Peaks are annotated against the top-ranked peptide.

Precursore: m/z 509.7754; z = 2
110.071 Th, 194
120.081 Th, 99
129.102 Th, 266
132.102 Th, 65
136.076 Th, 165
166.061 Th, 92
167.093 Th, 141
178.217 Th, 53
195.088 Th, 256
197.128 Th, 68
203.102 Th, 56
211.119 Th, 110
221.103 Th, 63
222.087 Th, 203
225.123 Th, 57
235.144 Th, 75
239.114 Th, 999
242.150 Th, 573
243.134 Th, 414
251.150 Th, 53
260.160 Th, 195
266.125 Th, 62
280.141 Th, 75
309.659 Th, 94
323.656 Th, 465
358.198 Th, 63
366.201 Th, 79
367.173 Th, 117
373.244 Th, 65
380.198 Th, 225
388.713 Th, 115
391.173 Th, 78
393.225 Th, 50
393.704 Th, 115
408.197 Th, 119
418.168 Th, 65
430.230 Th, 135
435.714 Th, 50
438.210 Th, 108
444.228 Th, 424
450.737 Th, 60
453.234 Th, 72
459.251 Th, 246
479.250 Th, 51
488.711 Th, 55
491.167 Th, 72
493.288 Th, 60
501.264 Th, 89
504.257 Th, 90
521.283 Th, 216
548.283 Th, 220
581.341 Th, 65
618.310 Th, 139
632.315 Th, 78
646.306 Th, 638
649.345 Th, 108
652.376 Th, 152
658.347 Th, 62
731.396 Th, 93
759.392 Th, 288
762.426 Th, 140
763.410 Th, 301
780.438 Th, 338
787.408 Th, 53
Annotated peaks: y1 at 132.102, y2 at 260.160, y3 at 373.244, y5 at 581.341, y6 at 652.376, y7 at 780.438, y8 2+ at 459.251, b2 at 239.114, b3 at 367.173, b4 at 438.210, b6 at 646.306, b6 2+ at 323.656, b7 at 759.392, b7 2+ at 380.198, b8 2+ at 444.228, y2-H2O at 242.150, y2-NH3 at 243.134, y7-NH3 at 763.410, y8-NH3 2+ at 450.737, b2-H2O at 221.103, b8-NH3 2+ at 435.714, a2 at 211.119, a6 at 618.310, a7 at 731.396, p-NH3 2+ at 501.264, internal HI at 251.150, internal HQ at 266.125, internal AAH at 280.141, internal AAHI at 393.225, internal HQAA at 408.197, imm. H at 110.071
Peptide call: THQAAHIQL [0.99]
Elemental formula: C44H71N15O13 | Intensity explained: 66% | Bonds covered: 7 of 8 | Protein: Growth hormone receptor (GHR, P10912) | Taxon: Homo sapiens | Precursor neutral mass: 1017.536 Da | Order not fixed by the main ion series: A5-H6

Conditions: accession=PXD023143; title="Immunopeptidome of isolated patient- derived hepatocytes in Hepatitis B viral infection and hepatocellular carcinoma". The sample derives from Homo sapiens. Sample details: extract: HLA-I bound peptides (immunoprecipitation). The peptides were not produced by a protease digestion step. MS instrument: Orbitrap Fusion Lumos | fragmentation: HCD.